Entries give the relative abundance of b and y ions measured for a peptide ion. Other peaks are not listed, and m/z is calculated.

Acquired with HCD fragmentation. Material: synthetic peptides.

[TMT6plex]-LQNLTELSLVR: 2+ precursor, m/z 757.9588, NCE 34
175.1190 / 100 (y1); 274.1874 / 14 (y2); 343.2543 / 92 (b1); 387.2714 / 8 (y3);
471.3128 / 39 (b2); 474.3035 / 8 (y4); 585.3558 / 28 (b3); 587.3875 / 71 (y5);
698.4398 / 34 (b4); 716.4301 / 8 (y6); 799.4875 / 20 (b5); 817.4778 / 34 (y7);
928.5301 / 60 (b6); 930.5618 / 19 (y8); 1041.6141 / 28 (b7); 1044.6047 / 48 (y9);
1128.6462 / 41 (b8); 1172.6633 / 77 (y10); 1241.7302 / 19 (b9); 1340.7987 / 28 (b10)

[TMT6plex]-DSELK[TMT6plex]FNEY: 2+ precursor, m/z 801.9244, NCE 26
345.1971 / 21 (b1); 432.2292 / 4 (b2); 516.3105 / 26 (b5++); 561.2718 / 15 (b3);
589.8447 / 21 (b6++); 646.8661 / 37 (b7++); 674.3558 / 8 (b4); 711.3875 / 100 (b8++);
929.4930 / 7 (y5); 1031.6138 / 2 (b5); 1042.5770 / 9 (y6); 1171.6196 / 3 (y7);
1178.6821 / 2 (b6); 1258.6517 / 16 (y8)

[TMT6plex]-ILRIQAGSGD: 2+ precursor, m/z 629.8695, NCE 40
134.0448 / 49 (y1); 191.0663 / 96 (y2); 278.0983 / 35 (y3); 335.1198 / 12 (y4);
343.2543 / 100 (b1); 406.1569 / 16 (y5); 427.2947 / 47 (b5++); 456.3383 / 53 (b2);
462.8132 / 16 (b6++); 491.3240 / 24 (b7++); 534.2155 / 10 (y6); 534.8400 / 31 (b8++);
563.3507 / 31 (b9++); 612.4395 / 12 (b3); 647.2995 / 4 (y7); 725.5235 / 20 (b4);
803.4006 / 12 (y8); 853.5821 / 8 (b5); 916.4847 / 39 (y9); 924.6192 / 4 (b6);
981.6407 / 6 (b7)

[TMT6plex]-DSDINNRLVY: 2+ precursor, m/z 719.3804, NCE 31
281.1496 / 6 (y2); 345.1971 / 27 (b1); 432.2292 / 6 (b2); 522.7672 / 69 (b7++);
547.2561 / 100 (b3); 550.3348 / 5 (y4); 579.3093 / 32 (b8++); 628.8434 / 63 (b9++);
660.3402 / 34 (b4); 664.3777 / 4 (y5); 774.3831 / 30 (b5); 778.4206 / 10 (y6);
888.4260 / 15 (b6); 891.5047 / 94 (y7); 1006.5316 / 6 (y8); 1093.5636 / 53 (y9)

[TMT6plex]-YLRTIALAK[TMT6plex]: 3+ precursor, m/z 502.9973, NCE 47
331.7130 / 28 (b3++); 376.2757 / 79 (y1); 382.2368 / 9 (b4++); 393.2336 / 84 (b1);
438.7789 / 9 (b5++); 447.3128 / 100 (y2); 474.2974 / 16 (b6++); 506.3176 / 43 (b2);
530.8395 / 8 (b7++); 557.8791 / 3 (y8++); 560.3969 / 37 (y3); 631.4340 / 40 (y4);
662.4187 / 3 (b3); 744.5181 / 6 (y5); 763.4664 / 4 (b4); 845.5658 / 7 (y6);
876.5505 / 6 (b5); 947.5876 / 6 (b6); 1060.6716 / 3 (b7)

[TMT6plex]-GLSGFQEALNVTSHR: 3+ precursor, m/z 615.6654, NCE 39
175.1190 / 45 (y1); 287.1917 / 5 (b1); 312.1779 / 6 (y2); 399.2099 / 10 (y3);
400.2757 / 10 (b2); 487.3078 / 18 (b3); 500.2576 / 39 (y4); 544.3292 / 100 (b4);
599.3260 / 29 (y5); 691.3976 / 61 (b5); 713.3689 / 60 (y6); 819.4562 / 34 (b6);
826.4530 / 34 (y7); 835.9386 / 2 (b14++); 897.4901 / 26 (y8); 948.4988 / 21 (b7);
1019.5359 / 18 (b8); 1026.5327 / 15 (y9); 1154.5913 / 4 (y10); 1533.8110 / 2 (b13)

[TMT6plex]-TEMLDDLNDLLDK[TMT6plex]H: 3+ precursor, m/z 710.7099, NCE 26
156.0768 / 86 (y1); 257.1710 / 48 (y2++); 314.6844 / 28 (y3++); 371.2265 / 27 (y4++);
427.7685 / 51 (y5++); 460.2605 / 9 (b2); 485.2820 / 19 (y6++); 513.3347 / 27 (y2);
542.3034 / 20 (y7++); 591.3010 / 11 (b3); 598.8455 / 32 (y8++); 628.3616 / 78 (y3);
656.3589 / 25 (y9++); 704.3850 / 20 (b4); 713.8724 / 7 (y10++); 741.4457 / 52 (y4);
819.4120 / 22 (b5); 835.9347 / 7 (y12++); 854.5297 / 12 (y5); 934.4389 / 58 (b6);
969.5566 / 12 (y6); 988.0266 / 100 (b13++); 1047.5229 / 25 (b7); 1276.5929 / 30 (b9);
1389.6769 / 6 (b10); 1617.7880 / 5 (b12)

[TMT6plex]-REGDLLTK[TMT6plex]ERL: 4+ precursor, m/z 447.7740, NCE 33
193.6393 / 4 (b1++); 258.1606 / 4 (b2++); 288.2030 / 13 (y2); 344.1848 / 100 (b4++);
387.7554 / 4 (y4++); 400.7268 / 13 (b5++); 438.2792 / 48 (y5++); 457.2689 / 9 (b6++);
457.9502 / 26 (b8+++); 494.8213 / 48 (y6++); 500.9644 / 35 (b9+++); 551.3633 / 39 (y7++)

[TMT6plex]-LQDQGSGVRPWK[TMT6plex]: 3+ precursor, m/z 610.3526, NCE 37
343.2543 / 39 (b1); 376.2757 / 22 (y1); 408.2581 / 48 (y4++); 457.7923 / 4 (y5++);
471.3128 / 24 (b2); 486.3030 / 7 (y6++); 529.8190 / 5 (y7++); 558.3298 / 13 (y8++);
586.3398 / 94 (b3); 622.3591 / 100 (y9++); 659.4078 / 14 (y3); 679.8726 / 17 (y10++);
714.3984 / 12 (b4); 743.9019 / 45 (y11++); 771.4199 / 15 (b5); 815.5089 / 64 (y4);
858.4518 / 14 (b6); 915.4733 / 76 (b7); 971.5988 / 7 (y6); 1014.5417 / 33 (b8);
1058.6309 / 5 (y7); 1115.6523 / 10 (y8); 1243.7108 / 6 (y9); 1358.7378 / 7 (y10)

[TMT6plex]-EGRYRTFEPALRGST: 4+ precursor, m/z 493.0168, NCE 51
120.0655 / 73 (y1); 207.0975 / 10 (y2); 267.1557 / 11 (y5++); 286.6713 / 100 (b3++);
297.8381 / 40 (b5+++); 331.5207 / 19 (b6+++); 351.2007 / 8 (y7++); 359.2128 / 84 (b1);
368.2030 / 21 (b4++); 380.5435 / 11 (b7+++); 412.2228 / 2 (y11+++); 416.2343 / 35 (b2);
420.2201 / 27 (y4); 423.5577 / 58 (b8+++); 446.2535 / 11 (b5++); 455.9086 / 73 (b9+++);
479.5876 / 15 (b10+++); 496.7774 / 6 (b6++); 517.2823 / 8 (b11+++); 533.3042 / 39 (y5);
539.7800 / 13 (y10++); 569.3160 / 5 (b12+++); 570.3116 / 6 (b7++); 604.3413 / 53 (y6);
617.8306 / 5 (y11++); 634.8329 / 15 (b8++); 683.3593 / 19 (b9++); 701.3940 / 52 (y7);
718.8778 / 6 (b10++); 735.3987 / 11 (b4); 830.4366 / 5 (y8); 977.5051 / 5 (y9);
1078.5527 / 2 (y10)